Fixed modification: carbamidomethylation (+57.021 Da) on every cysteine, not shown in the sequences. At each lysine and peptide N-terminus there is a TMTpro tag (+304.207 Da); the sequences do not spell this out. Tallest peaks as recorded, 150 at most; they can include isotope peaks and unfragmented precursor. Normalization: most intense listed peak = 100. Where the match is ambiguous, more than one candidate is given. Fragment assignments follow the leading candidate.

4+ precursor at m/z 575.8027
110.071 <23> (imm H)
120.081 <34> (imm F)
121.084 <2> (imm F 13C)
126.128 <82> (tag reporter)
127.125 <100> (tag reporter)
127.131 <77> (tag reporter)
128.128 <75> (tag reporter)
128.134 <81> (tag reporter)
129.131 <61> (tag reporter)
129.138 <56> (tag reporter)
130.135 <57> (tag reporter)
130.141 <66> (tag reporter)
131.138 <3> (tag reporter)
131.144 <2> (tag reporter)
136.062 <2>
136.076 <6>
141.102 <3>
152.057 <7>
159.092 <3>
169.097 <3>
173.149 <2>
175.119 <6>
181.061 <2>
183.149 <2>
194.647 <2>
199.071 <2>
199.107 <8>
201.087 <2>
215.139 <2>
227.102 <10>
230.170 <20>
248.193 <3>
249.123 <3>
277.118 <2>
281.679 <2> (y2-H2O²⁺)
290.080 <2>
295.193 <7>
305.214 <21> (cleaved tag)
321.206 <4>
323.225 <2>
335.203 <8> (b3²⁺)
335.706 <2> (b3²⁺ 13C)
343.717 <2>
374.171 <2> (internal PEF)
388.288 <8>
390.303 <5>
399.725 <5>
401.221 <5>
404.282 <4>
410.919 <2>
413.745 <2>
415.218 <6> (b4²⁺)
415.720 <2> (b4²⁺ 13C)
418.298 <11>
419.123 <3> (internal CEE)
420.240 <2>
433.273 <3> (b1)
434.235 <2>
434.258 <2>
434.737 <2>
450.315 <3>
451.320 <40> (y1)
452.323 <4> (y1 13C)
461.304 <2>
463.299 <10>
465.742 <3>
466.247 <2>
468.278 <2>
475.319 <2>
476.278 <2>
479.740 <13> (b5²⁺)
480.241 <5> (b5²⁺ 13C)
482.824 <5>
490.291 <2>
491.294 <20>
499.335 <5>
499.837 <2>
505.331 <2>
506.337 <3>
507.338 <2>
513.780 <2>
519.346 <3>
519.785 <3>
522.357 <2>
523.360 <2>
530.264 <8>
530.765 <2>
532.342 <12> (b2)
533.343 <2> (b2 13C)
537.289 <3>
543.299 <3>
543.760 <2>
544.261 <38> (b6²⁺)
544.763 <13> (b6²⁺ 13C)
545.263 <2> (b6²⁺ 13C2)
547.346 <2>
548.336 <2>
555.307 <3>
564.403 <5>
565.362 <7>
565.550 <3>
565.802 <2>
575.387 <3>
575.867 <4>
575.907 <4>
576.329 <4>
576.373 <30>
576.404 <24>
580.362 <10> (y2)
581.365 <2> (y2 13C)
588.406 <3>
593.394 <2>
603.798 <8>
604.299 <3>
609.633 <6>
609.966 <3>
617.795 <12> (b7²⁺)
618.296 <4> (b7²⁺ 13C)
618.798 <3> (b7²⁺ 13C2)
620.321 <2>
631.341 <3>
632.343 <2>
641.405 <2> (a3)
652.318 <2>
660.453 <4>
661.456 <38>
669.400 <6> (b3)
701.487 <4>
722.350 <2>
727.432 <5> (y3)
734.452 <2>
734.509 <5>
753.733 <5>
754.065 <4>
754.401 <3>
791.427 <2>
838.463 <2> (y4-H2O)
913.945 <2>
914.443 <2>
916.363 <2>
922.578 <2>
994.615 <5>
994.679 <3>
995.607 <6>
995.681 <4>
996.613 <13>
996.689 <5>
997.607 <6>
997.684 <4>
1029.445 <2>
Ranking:
#1 QVHCEEFIPEFEK, probability 99%
Chemical formula: C92[13C]14H160N20[15N]4O30S
Monoisotopic mass: 2299.1804 Da
Intensity explained: 65%
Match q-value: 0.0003
Taxon: Homo sapiens
Residues the ladder does not order: I8-E10

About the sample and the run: In terms of species, the sample is from Homo sapiens. The proteins were cleaved with trypsin. The fragmentation method was HCD, and the measurements were made on Orbitrap Exploris 480.